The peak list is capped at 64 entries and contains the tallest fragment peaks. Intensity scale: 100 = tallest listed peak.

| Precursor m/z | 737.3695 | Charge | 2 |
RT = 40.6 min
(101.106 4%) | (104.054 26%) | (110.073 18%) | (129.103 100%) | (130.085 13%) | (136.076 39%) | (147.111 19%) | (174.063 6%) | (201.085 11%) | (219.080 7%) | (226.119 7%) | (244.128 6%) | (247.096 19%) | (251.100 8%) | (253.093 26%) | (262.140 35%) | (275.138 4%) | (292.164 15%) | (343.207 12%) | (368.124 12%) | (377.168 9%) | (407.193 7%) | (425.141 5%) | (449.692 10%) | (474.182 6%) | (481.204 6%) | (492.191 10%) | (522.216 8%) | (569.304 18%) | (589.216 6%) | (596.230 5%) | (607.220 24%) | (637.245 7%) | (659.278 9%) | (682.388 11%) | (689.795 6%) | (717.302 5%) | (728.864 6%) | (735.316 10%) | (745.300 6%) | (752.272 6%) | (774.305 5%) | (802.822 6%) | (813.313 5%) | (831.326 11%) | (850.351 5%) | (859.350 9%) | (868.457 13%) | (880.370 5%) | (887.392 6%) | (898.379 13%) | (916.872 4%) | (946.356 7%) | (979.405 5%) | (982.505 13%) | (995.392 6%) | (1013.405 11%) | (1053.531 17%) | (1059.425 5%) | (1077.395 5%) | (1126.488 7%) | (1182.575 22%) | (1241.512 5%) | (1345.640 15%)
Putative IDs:
- KYEANGELPEPAR (99%)
Formula: C64H100N18O22; Calculated monoisotopic mass: 1472.7260 Da; Error: -1.0 ppm; Cleavages seen: 7 of 12; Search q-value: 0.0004; Order not shown by the fragments: A4-N5, G6-E7, P9-E10, P11-R13
Assignments: a1 = 101.106, immonium Y = 136.076, b2-NH3 = 275.138, b2 = 292.164, y3 = 343.207, y5 = 569.304, y6 = 682.388, p-NH3^2 = 728.864, y8 = 868.457, y10 = 1053.531, y11 = 1182.575, y12 = 1345.640

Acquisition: The sample derives from Paramecium tetraurelia. Recorded for this sample: material: whole-cell extract; time: beginning of sexual cycle (meiosis); medium: WGP medium, then starved; extract: anti-FLAG immunoprecipitate. Digestion of the proteins employed trypsin. Instrument: Q Exactive.